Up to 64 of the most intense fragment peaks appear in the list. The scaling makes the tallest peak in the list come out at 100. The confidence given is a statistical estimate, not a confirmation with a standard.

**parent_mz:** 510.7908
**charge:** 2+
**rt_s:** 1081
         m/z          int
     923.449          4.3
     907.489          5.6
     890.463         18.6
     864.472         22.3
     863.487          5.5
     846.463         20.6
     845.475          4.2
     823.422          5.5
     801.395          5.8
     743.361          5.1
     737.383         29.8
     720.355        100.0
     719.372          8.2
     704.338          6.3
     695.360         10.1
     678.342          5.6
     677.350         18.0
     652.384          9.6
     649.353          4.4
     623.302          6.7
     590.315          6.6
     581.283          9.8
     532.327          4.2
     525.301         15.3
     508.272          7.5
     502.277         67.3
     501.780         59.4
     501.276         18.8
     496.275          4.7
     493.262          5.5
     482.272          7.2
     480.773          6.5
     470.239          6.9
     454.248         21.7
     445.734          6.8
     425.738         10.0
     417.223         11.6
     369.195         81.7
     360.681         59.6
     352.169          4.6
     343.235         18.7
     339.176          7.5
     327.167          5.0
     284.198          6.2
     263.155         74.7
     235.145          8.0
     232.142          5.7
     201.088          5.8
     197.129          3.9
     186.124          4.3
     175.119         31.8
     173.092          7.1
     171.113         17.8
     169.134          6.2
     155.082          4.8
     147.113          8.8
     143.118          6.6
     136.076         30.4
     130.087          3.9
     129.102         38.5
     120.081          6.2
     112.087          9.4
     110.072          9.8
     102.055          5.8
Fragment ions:
mz,ion
175.119,y_1 +R
232.142,y_2 +G
525.301,y_4 +RH
263.155,y_4^2+
737.383,y_6 +PD
425.738,y_7^2+ +I
907.489,y_8 +G
454.248,y_8^2+
171.113,b_2 +IG
284.198,b_3 +I
496.275,b_5 +PD
652.384,b_6 +R
846.463,b_8 +HG
508.272,y_4-NH3
623.302,y_5-NH3
719.372,y_6-H2O
720.355,y_6-NH3
360.681,y_6-NH3^2+
417.223,y_7-NH3^2+
890.463,y_8-NH3
445.734,y_8-NH3^2+
143.118,a_2
501.780,parent-H2O^2+
502.277,parent-NH3^2+
482.272,IPDR internal
110.072,imm H
112.087,imm R-NH3
Putative peptide: IGIPDRHGR
Confidence in the match: high, 99%
Other candidates: none close
Modifications: none
Share of listed intensity explained: 61%
Cleavages seen: 7 of 8
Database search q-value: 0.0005
From protein: CDC48 cell division cycle protein family member (MMP0176, Q6M0U2)
Taxon: Methanococcus maripaludis
Cleavage: one end was not made by the enzyme
Residues whose order the peaks leave open: P4-D5

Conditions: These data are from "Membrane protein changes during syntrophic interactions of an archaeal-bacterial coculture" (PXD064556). Organisms in this study: Nitratidesulfovibrio vulgaris str. Hildenborough and Methanococcus maripaludis S2. Enzymatic digestion was performed using trypsin. Instrument: Orbitrap Exploris 480; fragmentation: HCD.